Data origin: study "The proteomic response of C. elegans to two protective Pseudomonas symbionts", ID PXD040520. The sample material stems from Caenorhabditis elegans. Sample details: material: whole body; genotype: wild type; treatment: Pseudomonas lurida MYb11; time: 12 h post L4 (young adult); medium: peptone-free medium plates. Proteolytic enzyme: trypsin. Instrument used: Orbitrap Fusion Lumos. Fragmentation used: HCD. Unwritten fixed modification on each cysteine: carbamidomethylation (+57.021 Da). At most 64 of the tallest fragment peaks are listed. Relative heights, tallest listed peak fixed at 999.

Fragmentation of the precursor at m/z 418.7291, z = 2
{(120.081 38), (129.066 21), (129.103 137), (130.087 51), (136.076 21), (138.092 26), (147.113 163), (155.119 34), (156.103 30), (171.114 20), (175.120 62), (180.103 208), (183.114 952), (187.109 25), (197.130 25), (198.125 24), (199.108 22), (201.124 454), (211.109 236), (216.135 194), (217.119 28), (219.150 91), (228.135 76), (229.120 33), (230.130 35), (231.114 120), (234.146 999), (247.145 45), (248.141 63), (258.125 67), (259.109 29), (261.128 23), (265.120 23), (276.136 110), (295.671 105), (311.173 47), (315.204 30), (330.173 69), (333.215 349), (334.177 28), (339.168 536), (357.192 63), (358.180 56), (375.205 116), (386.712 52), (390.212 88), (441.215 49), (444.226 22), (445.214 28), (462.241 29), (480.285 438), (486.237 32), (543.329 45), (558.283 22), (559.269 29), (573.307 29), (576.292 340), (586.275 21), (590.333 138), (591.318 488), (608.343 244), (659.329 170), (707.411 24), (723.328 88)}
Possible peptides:
1. EVQFVSK	0.99
Chemical formula: C38H61N9O12 | Theoretical neutral mass: 835.4440 Da | Error: -0.4 ppm | Backbone bonds with an ion: 6 of 6 | From protein: Up-regulated in Daf-2 domain-containing protein (pud-2.1, G5EBF3) | Neutral mass: 835.444 Da
Peak assignments:
{(120.081 38) = imm. F, (129.066 21) = ?, (129.103 137) = y1-H2O, (130.087 51) = y1-NH3, (136.076 21) = ?, (138.092 26) = ?, (147.113 163) = y1, (155.119 34) = ?, (156.103 30) = ?, (171.114 20) = ?, (175.120 62) = ?, (180.103 208) = ?, (183.114 952) = ?, (187.109 25) = VS internal, (197.130 25) = ?, (198.125 24) = ?, (199.108 22) = ?, (201.124 454) = a2, (211.109 236) = b2-H2O, (216.135 194) = y2-H2O, (217.119 28) = y2-NH3, (219.150 91) = FV-CO internal, (228.135 76) = VQ internal, (229.120 33) = b2, (230.130 35) = ?, (231.114 120) = ?, (234.146 999) = y2, (247.145 45) = FV internal, (248.141 63) = QF-CO internal, (258.125 67) = ?, (259.109 29) = ?, (261.128 23) = ?, (265.120 23) = ?, (276.136 110) = QF internal, (295.671 105) = y5-H2O²⁺, (311.173 47) = ?, (315.204 30) = y3-H2O, (330.173 69) = ?, (333.215 349) = y3, (334.177 28) = FVS internal, (339.168 536) = b3-H2O, (357.192 63) = ?, (358.180 56) = ?, (375.205 116) = VQF internal, (386.712 52) = ?, (390.212 88) = ?, (441.215 49) = ?, (444.226 22) = ?, (445.214 28) = ?, (462.241 29) = QFVS internal, (480.285 438) = y4, (486.237 32) = b4-H2O, (543.329 45) = ?, (558.283 22) = ?, (559.269 29) = ?, (573.307 29) = ?, (576.292 340) = ?, (586.275 21) = ?, (590.333 138) = y5-H2O, (591.318 488) = y5-NH3, (608.343 244) = y5, (659.329 170) = ?, (707.411 24) = y6, (723.328 88) = ?}